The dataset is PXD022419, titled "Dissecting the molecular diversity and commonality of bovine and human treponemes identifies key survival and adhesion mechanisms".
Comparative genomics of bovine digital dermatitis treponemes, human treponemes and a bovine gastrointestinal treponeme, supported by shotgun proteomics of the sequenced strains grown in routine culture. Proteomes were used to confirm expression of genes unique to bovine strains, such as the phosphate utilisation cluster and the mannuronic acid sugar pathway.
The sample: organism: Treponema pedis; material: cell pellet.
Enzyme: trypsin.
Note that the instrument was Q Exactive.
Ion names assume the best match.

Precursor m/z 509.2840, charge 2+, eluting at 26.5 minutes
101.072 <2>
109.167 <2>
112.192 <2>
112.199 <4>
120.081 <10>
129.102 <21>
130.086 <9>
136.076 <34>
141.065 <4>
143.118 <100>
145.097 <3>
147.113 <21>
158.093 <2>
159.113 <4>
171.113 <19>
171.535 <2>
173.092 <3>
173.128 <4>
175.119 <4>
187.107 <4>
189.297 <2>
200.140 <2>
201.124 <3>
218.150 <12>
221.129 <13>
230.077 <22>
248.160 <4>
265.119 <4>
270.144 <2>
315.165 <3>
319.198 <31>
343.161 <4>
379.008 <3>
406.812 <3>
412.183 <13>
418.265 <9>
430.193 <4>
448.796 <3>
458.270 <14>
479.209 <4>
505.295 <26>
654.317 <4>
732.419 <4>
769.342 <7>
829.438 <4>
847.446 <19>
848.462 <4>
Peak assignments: 147.11 -> y1 +K | 218.15 -> y2 +A | 319.20 -> y3 +T | 418.27 -> y4 +V | 505.30 -> y5 +S | 732.42 -> y7 +NI | 847.45 -> y8 +D | 171.11 -> b2 +AV | 129.10 -> y1-H2O | 130.09 -> y1-NH3 | 200.14 -> y2-H2O | 201.12 -> y2-NH3 | 829.44 -> y8-H2O | 143.12 -> a2 | 145.10 -> int(TA-CO) | 159.11 -> int(SV-CO) | 173.09 -> int(TA) | 187.11 -> int(SV) | 230.08 -> int(DN) | 315.17 -> int(NIS) | 343.16 -> int(DNI) | 430.19 -> int(DNIS)
Sequence: AVDNISVTAK (secure)
Molecular formula: C43H76N12O16; Theoretical neutral mass: 1016.5502 Da; Precursor error: +3.2 ppm; Explained intensity: 68%; Backbone bonds with an ion: 7 of 9; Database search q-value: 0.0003; Observed mass: 1016.553 Da; Order not shown by the fragments: A1-V2, N4-I5